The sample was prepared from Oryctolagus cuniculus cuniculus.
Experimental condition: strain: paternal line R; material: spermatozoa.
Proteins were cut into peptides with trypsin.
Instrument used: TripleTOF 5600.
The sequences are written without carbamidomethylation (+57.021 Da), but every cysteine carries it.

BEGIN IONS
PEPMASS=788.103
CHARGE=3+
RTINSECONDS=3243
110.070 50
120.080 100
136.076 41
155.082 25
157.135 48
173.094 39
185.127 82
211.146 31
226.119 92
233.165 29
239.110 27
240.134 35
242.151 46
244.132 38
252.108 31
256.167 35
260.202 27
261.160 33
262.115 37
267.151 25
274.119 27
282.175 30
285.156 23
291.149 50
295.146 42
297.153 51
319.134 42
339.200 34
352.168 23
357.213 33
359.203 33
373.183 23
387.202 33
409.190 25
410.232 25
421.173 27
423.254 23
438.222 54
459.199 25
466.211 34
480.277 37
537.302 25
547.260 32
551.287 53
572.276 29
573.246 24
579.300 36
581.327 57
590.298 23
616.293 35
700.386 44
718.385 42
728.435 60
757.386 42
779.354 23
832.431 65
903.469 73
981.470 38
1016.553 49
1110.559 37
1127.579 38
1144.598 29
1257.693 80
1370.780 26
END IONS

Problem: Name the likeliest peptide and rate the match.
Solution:
  LAATAVGGGFFLLQIANHTGYIK, firm, 99%

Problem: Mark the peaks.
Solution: {"immonium F": 120.080, "b(2)": 185.127, "y(11)": 1257.693, "y(8)": 903.469, "y(7)": 832.431, "y(5)": 581.327, "immonium H": 110.070, "y(9)": 1016.553, "a(2)": 157.135, "LQ internal": 242.151, "y(6)-H2O": 700.386, "y(6)": 718.385, "FF internal": 295.146, "immonium Y": 136.076, "AT internal": 173.094, "y(10)-NH3": 1127.579, "y(4)": 480.277, "b(3)": 256.167, "b(4)-H2O": 339.200, "b(4)": 357.213, "FL internal": 261.160, "NH internal": 252.108, "y(10)": 1144.598, "FL-CO internal": 233.165, "y(2)": 260.202, "y(12)": 1370.780, "b(5)-H2O": 410.232, "AT-H2O internal": 155.082, "FF-CO internal": 267.151, "HTGY internal": 459.199, "AVGG internal": 285.156, "y(3)": 423.254, "GFF internal": 352.168}